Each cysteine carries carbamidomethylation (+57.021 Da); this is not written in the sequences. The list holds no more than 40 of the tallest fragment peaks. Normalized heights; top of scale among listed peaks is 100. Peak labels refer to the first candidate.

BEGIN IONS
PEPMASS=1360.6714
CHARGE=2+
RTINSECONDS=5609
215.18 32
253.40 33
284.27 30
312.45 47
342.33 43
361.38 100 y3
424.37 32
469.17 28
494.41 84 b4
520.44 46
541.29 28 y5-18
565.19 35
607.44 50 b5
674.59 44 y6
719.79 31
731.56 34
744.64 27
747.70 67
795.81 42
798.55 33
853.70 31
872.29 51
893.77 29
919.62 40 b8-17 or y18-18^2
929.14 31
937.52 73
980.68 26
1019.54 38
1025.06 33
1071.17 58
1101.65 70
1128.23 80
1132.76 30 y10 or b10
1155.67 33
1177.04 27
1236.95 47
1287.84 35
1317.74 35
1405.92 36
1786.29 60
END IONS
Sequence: FM(+15.99)QALEEAPVAQVASEEAEDVVTLK (toss-up, 60%); none of these (toss-up, 40%)

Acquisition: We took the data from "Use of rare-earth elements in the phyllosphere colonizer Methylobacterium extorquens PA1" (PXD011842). The origin of the sample is Methylorubrum extorquens PA1. Experimental condition: strain: PA1; material: bacterial cells. Proteins were cut into peptides with trypsin. Peptides were fragmented with HCD and the spectra were recorded on Orbitrap Fusion. Fragment masses are of low resolution, good to about 0.5 m/z.